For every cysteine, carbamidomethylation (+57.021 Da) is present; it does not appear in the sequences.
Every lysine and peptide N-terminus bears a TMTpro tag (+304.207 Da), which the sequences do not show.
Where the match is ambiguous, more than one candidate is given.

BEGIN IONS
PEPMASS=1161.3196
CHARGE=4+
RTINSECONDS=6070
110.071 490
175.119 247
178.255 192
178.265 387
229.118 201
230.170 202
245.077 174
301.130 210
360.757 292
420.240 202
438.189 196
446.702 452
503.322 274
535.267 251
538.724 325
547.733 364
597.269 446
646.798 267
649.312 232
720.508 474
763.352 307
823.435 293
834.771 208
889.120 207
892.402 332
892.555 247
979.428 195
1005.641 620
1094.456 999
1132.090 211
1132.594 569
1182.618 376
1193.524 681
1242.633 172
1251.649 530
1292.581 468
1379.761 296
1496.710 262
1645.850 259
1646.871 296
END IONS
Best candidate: DDNNESDVVESLDEIYHTGTFAQIHEMQDLGDKLR
Certainty: 99%
Close rivals: none found
Formula: C186[13C]14H311N49[15N]4O71S
Calculated mass: 4641.2426 Da
Precursor mass error: +1.4 ppm
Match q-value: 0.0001
Source protein: Lon protease homolog, mitochondrial (Lonp1, Q8CGK3)
Position in protein: 159-193
Taxon: Mus musculus
Neutral mass: 4641.249 Da
Annotation:
1094.456,b(7)
1193.524,b(8)
1005.641,y(6)
110.071,imm H
720.508,y(3)
1292.581,b(9)
1182.618,y(18)(2+)
892.402,b(5)
763.352,b(4)
1379.761,y(9)
823.435,y(11)(2+)
360.757,y(3)(2+)
503.322,y(6)(2+)
1645.850,y(11)
535.267,b(2)
175.119,y(1)
892.555,y(5)
649.312,b(3)
1132.090,y(17)(2+)
301.130,internal-YH
420.240,b(1)
229.118,internal-VE
979.428,b(6)
245.077,internal-DE
1242.633,y(19)-NH3(2+)

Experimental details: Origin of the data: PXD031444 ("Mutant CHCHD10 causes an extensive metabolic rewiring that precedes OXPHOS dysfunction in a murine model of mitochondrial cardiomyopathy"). Sample species: Mus musculus. Sample conditions: material: heart. Digestion: trypsin. Spectra from Orbitrap Fusion Lumos, fragmentation method HCD.